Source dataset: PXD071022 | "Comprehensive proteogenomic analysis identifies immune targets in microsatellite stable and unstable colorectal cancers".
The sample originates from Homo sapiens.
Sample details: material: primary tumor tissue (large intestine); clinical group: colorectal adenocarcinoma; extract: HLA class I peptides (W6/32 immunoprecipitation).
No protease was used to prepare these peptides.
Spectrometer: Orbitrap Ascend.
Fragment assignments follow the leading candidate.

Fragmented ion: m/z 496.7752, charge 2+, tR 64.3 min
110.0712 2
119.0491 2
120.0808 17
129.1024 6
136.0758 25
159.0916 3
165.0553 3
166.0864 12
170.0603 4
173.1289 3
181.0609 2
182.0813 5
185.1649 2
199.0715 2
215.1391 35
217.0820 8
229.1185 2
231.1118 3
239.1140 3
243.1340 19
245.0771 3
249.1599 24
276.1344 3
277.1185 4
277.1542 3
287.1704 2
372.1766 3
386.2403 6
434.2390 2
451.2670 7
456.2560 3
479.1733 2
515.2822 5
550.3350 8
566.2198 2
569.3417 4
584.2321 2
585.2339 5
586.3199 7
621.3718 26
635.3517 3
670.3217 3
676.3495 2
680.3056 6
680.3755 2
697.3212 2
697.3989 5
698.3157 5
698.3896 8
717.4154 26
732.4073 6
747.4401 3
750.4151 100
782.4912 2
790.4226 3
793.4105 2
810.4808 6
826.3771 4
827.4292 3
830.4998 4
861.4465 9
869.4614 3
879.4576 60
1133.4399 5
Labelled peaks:
| m/z | ion |
|---|---|
| 136.0758 | immonium Y |
| 182.0813 | y1 |
| 215.1391 | a2 |
| 243.1340 | b2 |
| 277.1542 | y2-H2O |
| 372.1766 | b3 |
| 434.2390 | y3-NH3 |
| 451.2670 | y3 |
| 456.2560 | internal EAVR |
| 550.3350 | y4 |
| 621.3718 | y5 |
| 680.3755 | b6-H2O |
| 698.3896 | b6 |
| 732.4073 | y6-H2O |
| 750.4151 | y6 |
| 861.4465 | y7-H2O |
| 879.4576 | y7 |
Putative peptide: IEEAVRLY (almost certain)
Formula: C45H73N11O14; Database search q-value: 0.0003; Protein match: UDP-N-acetylglucosamine--peptide N-acetylglucosaminyltransferase 110 kDa subunit (OGT, O15294)